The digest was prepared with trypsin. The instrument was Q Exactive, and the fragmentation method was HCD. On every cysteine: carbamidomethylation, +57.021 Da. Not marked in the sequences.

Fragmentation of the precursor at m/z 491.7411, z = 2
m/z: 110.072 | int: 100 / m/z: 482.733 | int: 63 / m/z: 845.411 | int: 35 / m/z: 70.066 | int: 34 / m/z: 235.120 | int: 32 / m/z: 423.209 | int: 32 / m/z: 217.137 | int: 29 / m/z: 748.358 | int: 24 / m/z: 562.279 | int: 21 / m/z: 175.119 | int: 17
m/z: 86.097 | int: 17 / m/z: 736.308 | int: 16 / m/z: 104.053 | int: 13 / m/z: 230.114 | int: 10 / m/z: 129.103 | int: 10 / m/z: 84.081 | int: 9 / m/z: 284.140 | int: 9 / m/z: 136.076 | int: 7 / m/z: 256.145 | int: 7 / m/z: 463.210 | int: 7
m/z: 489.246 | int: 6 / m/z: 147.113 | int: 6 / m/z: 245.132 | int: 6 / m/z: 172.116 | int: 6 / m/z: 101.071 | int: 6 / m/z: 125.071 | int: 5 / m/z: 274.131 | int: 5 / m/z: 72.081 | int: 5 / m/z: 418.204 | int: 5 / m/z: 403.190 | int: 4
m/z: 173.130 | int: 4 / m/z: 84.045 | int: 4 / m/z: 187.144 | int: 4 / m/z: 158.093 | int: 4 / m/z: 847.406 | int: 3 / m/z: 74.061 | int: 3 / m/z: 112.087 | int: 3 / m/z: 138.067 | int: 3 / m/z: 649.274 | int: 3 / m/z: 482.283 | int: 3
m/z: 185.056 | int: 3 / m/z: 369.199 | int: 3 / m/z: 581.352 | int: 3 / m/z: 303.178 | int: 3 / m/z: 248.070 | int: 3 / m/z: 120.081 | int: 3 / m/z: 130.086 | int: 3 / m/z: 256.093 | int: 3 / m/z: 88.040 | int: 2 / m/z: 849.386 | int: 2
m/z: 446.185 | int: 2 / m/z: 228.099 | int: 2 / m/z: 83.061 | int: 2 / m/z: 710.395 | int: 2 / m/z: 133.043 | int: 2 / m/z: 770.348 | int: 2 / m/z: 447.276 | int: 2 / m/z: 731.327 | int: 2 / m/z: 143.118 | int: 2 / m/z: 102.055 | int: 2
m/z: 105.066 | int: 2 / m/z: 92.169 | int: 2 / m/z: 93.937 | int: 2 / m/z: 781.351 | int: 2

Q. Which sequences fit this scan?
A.
#1 HPWVCQR [near certain, 99%]

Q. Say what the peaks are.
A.
175.119	y1
303.178	y2
463.210	y3
562.279	y4
748.358	y5
845.411	y6
423.209	y6++
235.120	b2
158.093	y1-NH3
446.185	y3-NH3
731.327	y5-NH3
403.190	b3-H2O
482.733	parent-H2O++
256.145	internal-PW-CO
284.140	internal-PW
70.066	Imm-P
72.081	Imm-V
84.045	Imm-Q-NH3
101.071	Imm-Q
110.072	Imm-H
112.087	Imm-R-NH3
133.043	Imm-C(cam)

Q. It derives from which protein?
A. Calcium/calmodulin-dependent protein kinase type II subunit beta (Camk2b, P28652), residues 269 to 275 (other genes whose proteins hold it: 1).

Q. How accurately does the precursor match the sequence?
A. theoretical_mz=491.7374; error=+7.5 ppm.

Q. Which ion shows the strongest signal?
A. Peak at m/z 110.072, assigned Imm-H: the immonium ion of histidine.

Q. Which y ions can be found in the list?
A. y1, y2, y3, y4, y5 and y6.